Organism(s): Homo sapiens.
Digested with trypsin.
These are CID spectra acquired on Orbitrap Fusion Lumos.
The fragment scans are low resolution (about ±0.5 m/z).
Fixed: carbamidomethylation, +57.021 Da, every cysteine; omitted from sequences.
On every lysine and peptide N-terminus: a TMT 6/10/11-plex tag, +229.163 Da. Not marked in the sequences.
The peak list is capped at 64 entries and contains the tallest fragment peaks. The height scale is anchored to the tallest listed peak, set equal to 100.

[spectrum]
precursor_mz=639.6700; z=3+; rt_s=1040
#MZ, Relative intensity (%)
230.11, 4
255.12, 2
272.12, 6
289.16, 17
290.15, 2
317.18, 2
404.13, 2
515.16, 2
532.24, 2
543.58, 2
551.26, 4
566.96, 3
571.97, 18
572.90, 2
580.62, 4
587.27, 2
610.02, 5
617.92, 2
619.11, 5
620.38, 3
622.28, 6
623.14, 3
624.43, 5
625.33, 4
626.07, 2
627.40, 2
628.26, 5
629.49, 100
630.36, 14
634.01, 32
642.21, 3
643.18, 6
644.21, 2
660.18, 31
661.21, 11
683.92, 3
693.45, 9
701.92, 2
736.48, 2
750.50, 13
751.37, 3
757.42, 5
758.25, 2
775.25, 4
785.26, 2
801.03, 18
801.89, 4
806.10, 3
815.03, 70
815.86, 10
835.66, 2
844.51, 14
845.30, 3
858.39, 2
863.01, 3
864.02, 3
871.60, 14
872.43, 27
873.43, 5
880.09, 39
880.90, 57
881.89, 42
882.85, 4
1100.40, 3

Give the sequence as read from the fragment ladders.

The precursor sits at m/z 639.6700 with charge 3+, so the neutral mass is 1915.988 Da.

y series, read from the C-terminus, beginning at water plus a proton (19.018):
y ion 532.24: +513.22 = a gap consistent with K(+229.16) + R
y ion 660.18: +127.94 = Q
y ion 775.25: +115.07 = D
The gap from the last y ion to the whole peptide (MH+) is 1141.75, which corresponds to unidentified residues

Reading from the N-terminal end, the b series starts at a proton (1.007):
b1 317.18: +316.17 = S with the terminal +229.16
b2 404.13: +86.95 = S
b3 551.26: +147.13 = F
b4 622.28: +71.02 = A
b5 785.26: +162.98 = Y

Given the precursor mass, the b ion at 785.26 and the y ion at 775.25 break bonds that are 357.49 apart: K(+229.16)

That gives SSFAYKDQ[513.22 Da]; these steps do not settle the rest.

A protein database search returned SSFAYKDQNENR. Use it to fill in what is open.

The gap of 513.22 is NENR, calculated 513.230.
Total: 1915.979 Da calculated, 1915.988 Da from the precursor.

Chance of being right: 99%
Peak identities:
272.12	y2-NH3
289.16	y2 or a1
317.18	b1
404.13	b2
532.24	y4
551.26	b3
566.96	y7++
571.97	b6++
622.28	b4
623.14	b4 iso1
629.49	b7++
634.01	prec-H2O+++
642.21	y5-H2O
660.18	y5
661.21	y5 iso1
683.92	y9++
693.45	b8++
750.50	b9++
775.25	y6
785.26	b5
801.03	y11++
815.03	b10++
872.43	b11++